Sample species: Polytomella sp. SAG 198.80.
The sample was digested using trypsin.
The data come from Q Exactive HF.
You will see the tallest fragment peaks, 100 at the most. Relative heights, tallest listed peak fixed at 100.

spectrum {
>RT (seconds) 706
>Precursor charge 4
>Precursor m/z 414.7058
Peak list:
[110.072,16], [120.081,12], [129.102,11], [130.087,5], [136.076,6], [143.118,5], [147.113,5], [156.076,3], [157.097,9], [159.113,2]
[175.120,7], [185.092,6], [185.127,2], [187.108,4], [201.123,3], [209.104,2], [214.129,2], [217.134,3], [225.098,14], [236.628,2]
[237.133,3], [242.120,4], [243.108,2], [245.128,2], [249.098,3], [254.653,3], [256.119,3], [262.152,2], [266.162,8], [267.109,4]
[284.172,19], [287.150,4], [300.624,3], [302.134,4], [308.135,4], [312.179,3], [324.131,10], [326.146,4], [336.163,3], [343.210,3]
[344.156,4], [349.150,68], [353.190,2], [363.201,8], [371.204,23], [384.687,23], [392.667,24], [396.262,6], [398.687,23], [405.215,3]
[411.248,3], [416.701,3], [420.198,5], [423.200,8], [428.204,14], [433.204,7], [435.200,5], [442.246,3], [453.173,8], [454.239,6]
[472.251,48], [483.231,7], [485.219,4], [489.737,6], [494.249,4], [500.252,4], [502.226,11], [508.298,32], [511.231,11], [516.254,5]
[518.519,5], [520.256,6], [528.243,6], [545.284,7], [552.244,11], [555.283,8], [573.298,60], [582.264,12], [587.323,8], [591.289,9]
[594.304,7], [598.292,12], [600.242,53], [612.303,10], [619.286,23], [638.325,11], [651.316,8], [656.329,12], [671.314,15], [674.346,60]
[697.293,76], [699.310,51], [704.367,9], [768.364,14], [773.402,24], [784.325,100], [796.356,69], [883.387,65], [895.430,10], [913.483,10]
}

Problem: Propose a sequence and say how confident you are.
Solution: SPFEHADVVTTTSHK
Estimated probability: 0.99

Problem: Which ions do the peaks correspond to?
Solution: {"147.113": "y1", "284.172": "y2", "371.204": "y3", "472.251": "y4", "236.628": "y4^2+", "573.298": "y5", "287.150": "y5^2+", "674.346": "y6", "185.092": "b2", "784.325": "b7", "392.667": "b7^2+", "883.387": "b8", "129.102": "y1-H2O", "130.087": "y1-NH3", "266.162": "y2-H2O", "353.190": "y3-H2O", "454.239": "y4-H2O", "555.283": "y5-H2O", "656.329": "y6-H2O", "326.146": "b6-H2O^2+", "157.097": "a2", "324.131": "HAD internal", "423.200": "HADV internal", "453.173": "EHAD internal", "511.231": "PFEH internal", "582.264": "PFEHA internal", "697.293": "PFEHAD internal", "110.072": "H immonium", "120.081": "F immonium"}

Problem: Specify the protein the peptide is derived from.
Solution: Serine hydroxymethyltransferase (PPAR00522_LOCUS6047, A0A7S0YGU1, Polytomella parva), residues 235 to 249; it is shared, with other genes numbering 1.

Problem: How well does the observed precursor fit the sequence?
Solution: theoretical_mz=414.7061; error=-0.6 ppm.

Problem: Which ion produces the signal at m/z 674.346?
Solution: That peak, m/z 674.346, is y6: the last 6 residues (TTTSHK), charge 1+.